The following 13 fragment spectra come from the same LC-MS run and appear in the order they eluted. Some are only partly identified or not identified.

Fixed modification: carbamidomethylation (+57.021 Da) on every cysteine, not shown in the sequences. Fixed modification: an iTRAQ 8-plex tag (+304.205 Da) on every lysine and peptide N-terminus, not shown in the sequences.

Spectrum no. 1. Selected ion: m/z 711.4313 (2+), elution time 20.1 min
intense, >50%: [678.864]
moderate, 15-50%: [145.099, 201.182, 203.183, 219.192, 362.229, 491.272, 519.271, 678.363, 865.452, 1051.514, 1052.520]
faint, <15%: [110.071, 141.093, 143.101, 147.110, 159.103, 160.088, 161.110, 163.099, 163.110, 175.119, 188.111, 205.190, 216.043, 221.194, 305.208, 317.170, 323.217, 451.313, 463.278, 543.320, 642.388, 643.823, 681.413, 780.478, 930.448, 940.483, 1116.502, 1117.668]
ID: THVVTEK
Match confidence: probable
Molecular formula: C49[13C]14H108N16[15N]2O18
Calculated monoisotopic mass: 1420.8499 Da
Error: -1.3 ppm
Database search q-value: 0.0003
Assignments:
mz,ion
110.071,Imm-H
362.229,b4-H2O^2
543.320,b2
642.388,b3
681.413,y3
780.478,y4

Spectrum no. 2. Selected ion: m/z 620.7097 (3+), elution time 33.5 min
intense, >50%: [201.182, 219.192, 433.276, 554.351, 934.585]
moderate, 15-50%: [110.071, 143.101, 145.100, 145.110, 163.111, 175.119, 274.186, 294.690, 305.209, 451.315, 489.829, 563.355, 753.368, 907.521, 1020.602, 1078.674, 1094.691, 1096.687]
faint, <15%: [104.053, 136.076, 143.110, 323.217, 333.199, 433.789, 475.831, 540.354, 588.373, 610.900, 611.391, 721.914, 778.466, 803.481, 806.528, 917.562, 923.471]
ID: IKHELEVEVR
Match confidence: probable
Molecular formula: C69[13C]14H142N22[15N]2O23
Calculated monoisotopic mass: 1859.1090 Da
Error: -0.9 ppm
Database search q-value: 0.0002
Assignments:
mz,ion
110.071,Imm-H
175.119,y1
274.186,y2
721.914,y9^2

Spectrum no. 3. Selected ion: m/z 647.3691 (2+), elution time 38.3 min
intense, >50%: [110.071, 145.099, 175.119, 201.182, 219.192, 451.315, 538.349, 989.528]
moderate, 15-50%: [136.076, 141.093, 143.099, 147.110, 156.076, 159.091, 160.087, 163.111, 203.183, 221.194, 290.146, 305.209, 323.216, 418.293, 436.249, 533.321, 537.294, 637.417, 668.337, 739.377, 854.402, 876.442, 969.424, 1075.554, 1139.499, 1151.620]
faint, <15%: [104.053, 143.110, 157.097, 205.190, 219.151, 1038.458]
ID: LSSVIAEDR
Match confidence: probable
Molecular formula: C48[13C]7H96N15[15N]O19
Calculated monoisotopic mass: 1292.7243 Da
Error: -0.5 ppm
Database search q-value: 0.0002
Assignments:
mz,ion
175.119,y1
290.146,y2
418.293,b1
876.442,y8

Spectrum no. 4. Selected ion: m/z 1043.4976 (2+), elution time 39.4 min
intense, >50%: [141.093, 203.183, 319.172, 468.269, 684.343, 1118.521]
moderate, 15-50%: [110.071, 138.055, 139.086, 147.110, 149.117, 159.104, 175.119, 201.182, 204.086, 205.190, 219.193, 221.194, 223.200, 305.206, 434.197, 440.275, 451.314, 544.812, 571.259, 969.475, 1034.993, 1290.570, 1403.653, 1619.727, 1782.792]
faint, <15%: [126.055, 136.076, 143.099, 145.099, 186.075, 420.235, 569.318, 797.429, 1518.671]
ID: YTDLGDGTFELHNSGR
Match confidence: probable
Molecular formula: C83[13C]7H136N25[15N]O31
Calculated monoisotopic mass: 2085.0070 Da
Error: -12.6 ppm
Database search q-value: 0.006
Assignments:
mz,ion
110.071,Imm-H
136.076,Imm-Y
175.119,y1
319.172,y3
440.275,a1
468.269,b1
569.318,b2
684.343,b3
797.429,b4
969.475,b6
1034.993,p-NH3^2
1403.653,b10

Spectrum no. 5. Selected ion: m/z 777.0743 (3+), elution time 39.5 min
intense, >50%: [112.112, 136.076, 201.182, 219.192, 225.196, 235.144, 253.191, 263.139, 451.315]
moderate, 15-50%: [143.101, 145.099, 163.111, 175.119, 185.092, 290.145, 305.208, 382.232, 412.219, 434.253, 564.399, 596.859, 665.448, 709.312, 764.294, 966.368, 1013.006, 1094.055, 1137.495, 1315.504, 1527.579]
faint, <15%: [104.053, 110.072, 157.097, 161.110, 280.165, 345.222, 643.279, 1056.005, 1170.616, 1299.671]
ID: ECDEAIDKLNMNIR
Match confidence: probable
Molecular formula: C83[13C]14H165N27[15N]2O32S2
Calculated monoisotopic mass: 2328.2027 Da
Error: -0.7 ppm
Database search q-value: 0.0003
Assignments:
mz,ion
104.053,Imm-M
175.119,y1
434.253,b1
596.859,y7^2
709.312,b3
1013.006,b12-NH3^2
1137.495,b7

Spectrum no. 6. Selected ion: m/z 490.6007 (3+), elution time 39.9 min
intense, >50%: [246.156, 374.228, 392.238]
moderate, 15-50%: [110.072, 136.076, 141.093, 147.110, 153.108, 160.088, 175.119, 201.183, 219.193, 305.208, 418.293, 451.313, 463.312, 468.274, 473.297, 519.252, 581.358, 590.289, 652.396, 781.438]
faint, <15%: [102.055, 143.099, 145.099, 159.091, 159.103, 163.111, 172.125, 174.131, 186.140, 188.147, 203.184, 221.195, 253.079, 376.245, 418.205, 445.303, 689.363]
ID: YLAEVATGDAR
Match confidence: secure
Molecular formula: C57[13C]7H104N17[15N]O21
Calculated monoisotopic mass: 1468.7829 Da
Error: -1.8 ppm
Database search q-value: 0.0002
Assignments:
mz,ion
102.055,Imm-E
136.076,Imm-Y
175.119,y1
246.156,y2
418.205,y4
468.274,b1
519.252,y5
581.358,b2
590.289,y6
652.396,b3
689.363,y7
781.438,b4

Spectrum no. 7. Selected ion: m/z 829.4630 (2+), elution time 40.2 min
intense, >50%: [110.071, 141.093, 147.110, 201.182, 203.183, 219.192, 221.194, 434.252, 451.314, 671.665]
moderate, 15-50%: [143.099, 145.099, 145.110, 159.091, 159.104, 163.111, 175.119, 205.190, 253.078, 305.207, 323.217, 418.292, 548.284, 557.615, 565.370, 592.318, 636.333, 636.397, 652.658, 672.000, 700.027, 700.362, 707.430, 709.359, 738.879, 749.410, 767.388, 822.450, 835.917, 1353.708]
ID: EMALTGNWK
Match confidence: probable
Molecular formula: C60[13C]14H120N18[15N]2O20S
Calculated monoisotopic mass: 1656.9119 Da
Error: -0.3 ppm
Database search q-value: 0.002
Assignments:
mz,ion
159.091,Imm-W
434.252,b1
451.314,y1
636.333,b3
749.410,b4

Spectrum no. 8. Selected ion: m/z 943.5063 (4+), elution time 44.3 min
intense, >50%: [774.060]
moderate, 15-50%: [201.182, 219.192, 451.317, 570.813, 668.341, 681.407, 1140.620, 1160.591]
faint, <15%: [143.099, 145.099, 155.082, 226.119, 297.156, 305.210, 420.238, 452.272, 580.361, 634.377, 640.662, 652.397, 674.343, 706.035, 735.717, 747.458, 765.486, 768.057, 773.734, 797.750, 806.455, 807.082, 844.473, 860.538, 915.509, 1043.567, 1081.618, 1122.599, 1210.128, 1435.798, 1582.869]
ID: DTIIIYQGHHGDHGATIADVVLPGAAYTEK
Match confidence: secure
Molecular formula: C155[13C]14H264N44[15N]2O51
Calculated monoisotopic mass: 3769.9889 Da
Error: +1.9 ppm
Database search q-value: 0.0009
Assignments:
mz,ion
155.082,PG internal
226.119,PGA internal
297.156,PGAA internal
305.210,cleaved tag
420.238,b1
451.317,y1
570.813,y8^2
580.361,y2
634.377,b3
640.662,b15^3
674.343,b16^3
681.407,y3
735.717,b18^3
747.458,b4
774.060,b19^3
807.082,b20^3
844.473,y4
860.538,b5
915.509,y5
1043.567,y7
1140.620,y8
1160.591,b19^2
1210.128,b20^2

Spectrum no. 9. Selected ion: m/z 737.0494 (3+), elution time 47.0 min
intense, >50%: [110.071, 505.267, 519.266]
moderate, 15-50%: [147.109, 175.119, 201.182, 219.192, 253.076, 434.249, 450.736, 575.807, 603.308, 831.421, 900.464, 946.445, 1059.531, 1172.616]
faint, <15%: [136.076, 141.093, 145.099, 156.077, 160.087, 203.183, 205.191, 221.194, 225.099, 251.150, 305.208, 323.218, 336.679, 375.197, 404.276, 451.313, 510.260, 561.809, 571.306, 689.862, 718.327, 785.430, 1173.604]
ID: EHTLDHLLDLDVEAER
Match confidence: secure
Molecular formula: C88[13C]7H153N26[15N]O33
Calculated monoisotopic mass: 2208.1329 Da
Error: -3.0 ppm
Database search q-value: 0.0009
Assignments:
mz,ion
110.071,Imm-H
175.119,y1
251.150,HL internal
305.208,cleaved tag
336.679,b3^2
375.197,y3
434.249,b1
450.736,b5^2
510.260,b6-H2O^2
519.266,b6^2
571.306,b2
575.807,b7^2
603.308,y5
689.862,b9^2
718.327,y6
785.430,b4
831.421,y7
900.464,b5
946.445,y8
1059.531,y9
1172.616,y10

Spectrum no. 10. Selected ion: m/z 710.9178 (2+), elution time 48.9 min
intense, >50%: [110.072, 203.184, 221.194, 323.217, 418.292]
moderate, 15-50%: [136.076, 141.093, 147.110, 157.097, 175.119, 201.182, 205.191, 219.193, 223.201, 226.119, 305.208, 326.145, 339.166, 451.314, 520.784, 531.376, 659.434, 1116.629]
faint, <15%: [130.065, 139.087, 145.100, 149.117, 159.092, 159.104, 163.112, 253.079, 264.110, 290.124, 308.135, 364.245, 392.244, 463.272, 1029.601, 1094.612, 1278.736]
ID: SSLVLAELER
Match confidence: uncertain
Assignments:
mz,ion
175.119,y1
364.245,a1
392.244,b1
463.272,y8-NH3^2
1029.601,y9

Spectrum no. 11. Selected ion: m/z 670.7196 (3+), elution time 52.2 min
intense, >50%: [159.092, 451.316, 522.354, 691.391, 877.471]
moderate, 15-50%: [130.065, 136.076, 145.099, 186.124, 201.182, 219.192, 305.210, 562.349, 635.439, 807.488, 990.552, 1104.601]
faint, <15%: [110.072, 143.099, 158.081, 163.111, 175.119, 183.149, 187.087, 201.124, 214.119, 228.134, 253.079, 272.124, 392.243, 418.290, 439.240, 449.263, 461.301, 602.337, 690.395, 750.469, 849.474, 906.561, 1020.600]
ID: SGLEWINVGDLAK
Match confidence: secure
Molecular formula: C77[13C]14H148N22[15N]2O26
Calculated monoisotopic mass: 2009.1407 Da
Error: -1.9 ppm
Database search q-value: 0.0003
Assignments:
mz,ion
159.092,Imm-W
186.124,NV-CO internal
214.119,NV internal
228.134,IN internal
272.124,VGD internal
305.210,cleaved tag
392.243,b1
449.263,b2
451.316,y1
522.354,y2
562.349,b3
635.439,y3
691.391,b4
750.469,y4
807.488,y5
849.474,a5
877.471,b5
906.561,y6
990.552,b6
1020.600,y7
1104.601,b7

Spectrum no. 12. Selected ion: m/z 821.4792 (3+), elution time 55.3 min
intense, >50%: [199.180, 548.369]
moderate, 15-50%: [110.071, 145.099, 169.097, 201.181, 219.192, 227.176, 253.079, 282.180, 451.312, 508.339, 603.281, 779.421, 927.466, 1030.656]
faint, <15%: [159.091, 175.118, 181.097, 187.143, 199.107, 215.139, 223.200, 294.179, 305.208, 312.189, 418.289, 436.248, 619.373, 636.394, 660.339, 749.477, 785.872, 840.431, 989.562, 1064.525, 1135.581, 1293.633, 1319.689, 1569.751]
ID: MLTEPLSNELPALLQGK
Match confidence: secure
Molecular formula: C96[13C]14H188N26[15N]2O32S
Calculated monoisotopic mass: 2461.4076 Da
Error: +3.3 ppm
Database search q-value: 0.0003
Assignments:
mz,ion
282.180,LPA internal
305.208,cleaved tag
436.248,b1
451.312,y1
508.339,y2
619.373,y3-NH3
636.394,y3
749.477,y4
779.421,b4
989.562,b6
1030.656,y7
1319.689,b9

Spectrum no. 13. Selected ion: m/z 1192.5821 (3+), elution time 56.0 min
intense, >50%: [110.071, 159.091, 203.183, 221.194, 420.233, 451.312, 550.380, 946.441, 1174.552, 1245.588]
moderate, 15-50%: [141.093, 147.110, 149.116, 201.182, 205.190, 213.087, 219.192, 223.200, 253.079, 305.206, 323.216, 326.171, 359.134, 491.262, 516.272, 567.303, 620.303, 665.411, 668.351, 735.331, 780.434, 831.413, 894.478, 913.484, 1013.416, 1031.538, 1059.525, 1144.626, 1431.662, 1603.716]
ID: DFTYDLDAWGDFPDLVQELHNDDVK
Match confidence: secure
Molecular formula: C148[13C]14H235N37[15N]2O52
Calculated monoisotopic mass: 3574.7354 Da
Error: -3.0 ppm
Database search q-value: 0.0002
Assignments:
mz,ion
110.071,Imm-H
159.091,Imm-W
213.087,PD internal
326.171,PDL internal
359.134,WGD internal
420.233,b1
451.312,y1
516.272,y6^2
550.380,y2
567.303,b2
665.411,y3
668.351,b3
780.434,y4
831.413,b4
894.478,y5
913.484,y13^2
946.441,b5
1031.538,y6
1059.525,b6
1144.626,y7
1174.552,b7
1245.588,b8
1431.662,b9
1603.716,b11

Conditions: This sample is of Penaeus vannamei origin. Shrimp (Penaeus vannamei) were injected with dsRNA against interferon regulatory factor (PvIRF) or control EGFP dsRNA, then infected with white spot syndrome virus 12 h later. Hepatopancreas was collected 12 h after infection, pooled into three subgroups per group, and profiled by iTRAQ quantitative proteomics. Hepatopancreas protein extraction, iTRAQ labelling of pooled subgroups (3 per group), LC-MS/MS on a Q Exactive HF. Recorded for this sample: material: hepatopancreas; treatment: white spot syndrome virus infection; time: 12 h post infection. Digestion protease: trypsin. Spectrometer: Q Exactive HF.